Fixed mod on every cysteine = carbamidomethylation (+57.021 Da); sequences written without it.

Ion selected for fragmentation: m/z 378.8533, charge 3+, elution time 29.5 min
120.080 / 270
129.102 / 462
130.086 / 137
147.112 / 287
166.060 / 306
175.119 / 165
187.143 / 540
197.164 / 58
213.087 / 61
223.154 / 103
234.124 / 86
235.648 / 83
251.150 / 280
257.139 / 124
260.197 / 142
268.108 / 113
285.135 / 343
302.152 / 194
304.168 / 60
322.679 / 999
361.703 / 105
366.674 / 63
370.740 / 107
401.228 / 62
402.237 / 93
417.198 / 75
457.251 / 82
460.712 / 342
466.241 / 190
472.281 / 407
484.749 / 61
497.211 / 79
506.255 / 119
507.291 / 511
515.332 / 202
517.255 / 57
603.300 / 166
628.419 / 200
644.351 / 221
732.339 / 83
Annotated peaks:
175.119	y1
466.241	y4
603.300	y5
302.152	y5^2
732.339	y6
366.674	y6^2
417.198	y7^2
460.712	y8^2
517.255	y9^2
187.143	a2
120.080	imm F
Call: TLSTEHGFSR, 99%
PTMs: none; Molecular formula: C48H75N15O17; Theoretical neutral mass: 1133.5465 Da; Precursor mass error: -7.4 ppm; Bond coverage: 7 of 9; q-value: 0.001; Measured neutral mass: 1133.538 Da; Termini: one end was not made by the enzyme

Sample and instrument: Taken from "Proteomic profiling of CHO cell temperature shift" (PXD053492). The specimen is from Cricetulus griseus. Experimental condition: strain: CHO-K1 (monoclonal antibody producing); material: cells; medium: SFM-II; treatment: temperature shift to 31 °C. The proteins were cleaved with trypsin. Spectra from Orbitrap Eclipse, fragmentation method HCD.